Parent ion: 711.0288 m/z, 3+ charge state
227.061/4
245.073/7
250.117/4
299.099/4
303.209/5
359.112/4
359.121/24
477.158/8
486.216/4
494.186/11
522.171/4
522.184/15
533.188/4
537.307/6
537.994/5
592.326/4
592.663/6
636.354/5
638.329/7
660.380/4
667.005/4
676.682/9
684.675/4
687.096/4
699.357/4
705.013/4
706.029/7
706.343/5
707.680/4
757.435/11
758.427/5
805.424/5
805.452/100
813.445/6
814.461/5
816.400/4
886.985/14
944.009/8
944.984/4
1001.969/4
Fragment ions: 636.354 (y11^2); 805.452 (y15^2); 886.985 (y16^2 +Y); 944.009 (y17^2 +N); 359.121 (b3 +DQ[+0.9840]N); 522.184 (b4 +Y); 592.326 (y10-NH3^2); 494.186 (a4)
Assignment: DQ[+0.9840]NYPGAIAIHHPNVAEKR (confidence 85%); else anything else (confidence 15%)
Cleavages seen: 4 of 18
Observed mass: 2130.065 Da
Order not fixed by the main ion series: D1-Q2, P5-I8, A9-R19

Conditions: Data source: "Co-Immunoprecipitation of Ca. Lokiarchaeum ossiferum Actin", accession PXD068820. Biological source: Candidatus Lokiarchaeum ossiferum. Recorded for this sample: material: formaldehyde-crosslinked cell lysate; treatment: anti-Lokiactin antibody pull-down; extract: immunoprecipitation, on-bead digest. Protease for the digest: trypsin. The instrument was timsTOF HT.